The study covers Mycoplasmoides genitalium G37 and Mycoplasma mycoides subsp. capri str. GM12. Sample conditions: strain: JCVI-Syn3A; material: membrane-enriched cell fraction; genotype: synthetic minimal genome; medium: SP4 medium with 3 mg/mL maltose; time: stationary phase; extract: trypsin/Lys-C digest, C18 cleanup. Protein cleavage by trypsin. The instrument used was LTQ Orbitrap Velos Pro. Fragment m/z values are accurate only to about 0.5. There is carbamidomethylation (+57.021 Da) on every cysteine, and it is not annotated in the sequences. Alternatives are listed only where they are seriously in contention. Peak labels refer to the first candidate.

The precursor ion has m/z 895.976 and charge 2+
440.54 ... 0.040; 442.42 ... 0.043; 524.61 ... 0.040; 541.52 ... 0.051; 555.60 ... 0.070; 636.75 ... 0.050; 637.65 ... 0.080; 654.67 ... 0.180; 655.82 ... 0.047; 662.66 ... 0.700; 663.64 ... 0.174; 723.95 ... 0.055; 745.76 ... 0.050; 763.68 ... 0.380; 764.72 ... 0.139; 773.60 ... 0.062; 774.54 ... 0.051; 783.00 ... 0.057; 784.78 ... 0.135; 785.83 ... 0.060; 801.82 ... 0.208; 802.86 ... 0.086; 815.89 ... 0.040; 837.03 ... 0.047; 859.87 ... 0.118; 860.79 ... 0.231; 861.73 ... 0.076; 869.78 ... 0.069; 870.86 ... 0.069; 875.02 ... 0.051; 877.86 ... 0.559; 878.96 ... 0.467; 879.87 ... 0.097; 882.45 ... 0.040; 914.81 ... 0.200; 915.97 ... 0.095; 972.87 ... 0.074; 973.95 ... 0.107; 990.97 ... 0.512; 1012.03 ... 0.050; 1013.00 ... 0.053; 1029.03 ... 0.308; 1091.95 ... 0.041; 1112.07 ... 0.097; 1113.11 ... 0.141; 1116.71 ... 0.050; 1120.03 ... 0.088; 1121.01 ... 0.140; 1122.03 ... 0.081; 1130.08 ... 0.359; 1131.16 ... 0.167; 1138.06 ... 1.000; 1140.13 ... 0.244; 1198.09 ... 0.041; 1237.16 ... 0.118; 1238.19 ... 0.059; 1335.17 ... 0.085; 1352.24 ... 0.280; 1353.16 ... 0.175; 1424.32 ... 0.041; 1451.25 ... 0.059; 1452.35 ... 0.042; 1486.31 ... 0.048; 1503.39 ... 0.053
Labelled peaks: 662.66 = y6 | 763.68 = y7 +T | 877.86 = y8 +N | 990.97 = y9 +L | 1138.06 = y10 +F | 440.54 = b4 | 555.60 = b5 +D | 654.67 = b6 +V | 801.82 = b7 +F | 914.81 = b8 +L | 1029.03 = b9 +N | 1130.08 = b10 +T | 745.76 = y7-H2O | 859.87 = y8-H2O | 860.79 = y8-NH3 | 972.87 = y9-H2O | 973.95 = y9-NH3 | 1120.03 = y10-H2O | 1121.01 = y10-NH3 | 636.75 = b6-H2O | 637.65 = b6-NH3 | 784.78 = b7-NH3 | 1012.03 = b9-NH3 | 1112.07 = b10-H2O | 655.82 = b6 isotope | 663.64 = y6 isotope | 764.72 = y7 isotope | 785.83 = b7-NH3 isotope | 802.86 = b7 isotope | 861.73 = y8-NH3 isotope | 915.97 = b8 isotope | 1122.03 = y10-NH3 isotope | 1131.16 = b10 isotope
Peptide call: INLVDVFLNTPFEGGR - highly likely, 90%
Molecular formula: C82H127N21O24
Theoretical neutral mass: 1789.9363 Da
Matched intensity: 71%
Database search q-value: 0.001
Measured neutral mass: 1789.937 Da
Peptide ends: one end was not made by the enzyme